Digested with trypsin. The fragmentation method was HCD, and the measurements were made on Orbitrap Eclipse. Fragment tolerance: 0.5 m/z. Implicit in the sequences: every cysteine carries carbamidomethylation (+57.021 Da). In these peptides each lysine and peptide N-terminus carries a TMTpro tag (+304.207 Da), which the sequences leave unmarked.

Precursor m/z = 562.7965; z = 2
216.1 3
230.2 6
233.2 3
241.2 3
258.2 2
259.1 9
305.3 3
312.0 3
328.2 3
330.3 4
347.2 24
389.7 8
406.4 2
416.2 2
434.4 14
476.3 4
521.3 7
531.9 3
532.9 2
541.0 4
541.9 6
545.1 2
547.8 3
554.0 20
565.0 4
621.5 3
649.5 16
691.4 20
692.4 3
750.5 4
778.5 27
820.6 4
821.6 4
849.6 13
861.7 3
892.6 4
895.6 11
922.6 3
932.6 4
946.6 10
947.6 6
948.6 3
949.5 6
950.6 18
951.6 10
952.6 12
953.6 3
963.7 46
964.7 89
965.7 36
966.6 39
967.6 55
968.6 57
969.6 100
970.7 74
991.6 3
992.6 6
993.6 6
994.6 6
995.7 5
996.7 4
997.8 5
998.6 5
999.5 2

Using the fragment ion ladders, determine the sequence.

The precursor appears at m/z 562.7965 with charge 2+; its neutral mass is 1123.578 Da.

y ions, from the C-terminus, starting at water plus a proton (19.018):
y ion 347.2: +328.2 = an unresolved gap
y ion 476.3: +129.1 = E
y ion 691.4: +215.1 = a gap consistent with N + T, or Q + S
Difference between MH+ and the last y ion: 433.2 = E with the terminal +304.21

b series read N-terminus first; origin at a proton (1.007):
b1 434.4: +433.4 = E with the terminal +304.21
b2 521.3: +86.9 = S
b3 649.5: +128.2 = Q
b4 778.5: +129.0 = E
b5 849.6: +71.1 = A
b6 950.6: +101.0 = T
Taking water and the last b ion from MH+ leaves 156.0 = R

The matched sequence, ESQEATR, has a theoretical mass of 1123.579 Da.

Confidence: confident, 99%
Annotated peaks:
347.2,y3+
476.3,y4+
691.4,y6+
434.4,b1+
521.3,b2+
649.5,b3+
778.5,b4+
849.6,b5+
950.6,b6+
258.2,y2-H2O+
259.1,y2-NH3+
330.3,y3-NH3+
932.6,b6-H2O+
406.4,a1+
621.5,a3+
750.5,a4+
821.6,a5+
922.6,a6+
554.0,precursor-H2O++
692.4,y6+ isotope
951.6,b6+ isotope